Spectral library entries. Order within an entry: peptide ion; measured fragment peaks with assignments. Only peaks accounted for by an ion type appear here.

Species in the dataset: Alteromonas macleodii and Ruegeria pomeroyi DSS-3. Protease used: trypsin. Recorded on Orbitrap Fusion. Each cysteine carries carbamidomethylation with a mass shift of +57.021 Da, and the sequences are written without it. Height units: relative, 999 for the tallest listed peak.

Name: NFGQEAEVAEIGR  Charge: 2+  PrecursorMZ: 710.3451
[175.119]=213 <y1>
[186.087]=145 <int(GQ)>
[201.087]=67 <int(EA)>
[232.140]=254 <y2>
[234.123]=999 <a2>
[245.093]=115 <b2-NH3>
[258.108]=75 <int(QE)>
[262.118]=491 <b2>
[297.118]=71 <int(GQE-H2O)>
[300.155]=56 <int(AEV)>
[302.114]=79 <b3-NH3>
[315.130]=85 <int(GQE)>
[319.139]=201 <b3>
[333.155]=66 <int(FGQ)>
[345.223]=297 <y3>
[430.174]=62 <b4-NH3>
[474.265]=156 <y4>
[542.277]=53 <y10-H2O(2+)>
[545.303]=421 <y5>
[644.372]=452 <y6>
[773.413]=421 <y7>
[844.451]=697 <y8>
[955.489]=106 <y9-H2O>
[973.492]=593 <y9>
[1084.527]=71 <y10-NH3>
[1101.547]=188 <y10>
[1141.540]=114 <y11-NH3>
[1158.573]=830 <y11>
Posterior probability: 0.99

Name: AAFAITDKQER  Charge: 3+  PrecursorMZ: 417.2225
[157.133]=316 <int(AI-CO)>
[175.119]=228 <y1>
[185.128]=98 <int(AI)>
[187.144]=55 <int(IT-CO)>
[191.118]=524 <int(AF-CO)>
[215.139]=54 <int(IT)>
[219.113]=521 <int(AF)>
[280.661]=68 <y4(2+)>
[290.150]=149 <b3>
[304.161]=70 <y2>
[338.174]=76 <y5(2+)>
[379.693]=57 <y6-H2O(2+)>
[388.698]=351 <y6(2+)>
[432.220]=183 <y3>
[445.240]=291 <y7(2+)>
[471.754]=58 <y8-H2O(2+)>
[480.759]=293 <y8(2+)>
[560.315]=568 <y4>
[675.341]=375 <y5>
[759.366]=79 <y6-NH3>
[776.389]=999 <y6>
[889.473]=306 <y7>
[960.510]=162 <y8>
Posterior probability: 0.98

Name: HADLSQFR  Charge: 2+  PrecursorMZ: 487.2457
[158.092]=266 <y1-NH3>
[175.119]=999 <y1>
[181.108]=721 <a2>
[209.103]=848 <b2>
[306.120]=242 <b3-H2O>
[324.129]=274 <b3>
[650.362]=694 <y5>
[765.388]=876 <y6>
[836.426]=949 <y7>
Posterior probability: 0.99

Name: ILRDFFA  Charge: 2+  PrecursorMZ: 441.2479
[199.180]=196 <a2>
[227.175]=58 <b2>
[237.122]=213 <y2>
[249.655]=83 <b4(2+)>
[383.277]=88 <b3>
[385.219]=78 <int(LRD)>
[498.303]=767 <b4>
[532.288]=107 <int(LRDF)>
[617.376]=686 <a5>
[645.370]=999 <b5>
[655.318]=319 <y5>
[764.443]=482 <a6>
[768.402]=442 <y6>
[792.439]=305 <b6>
Posterior probability: 0.99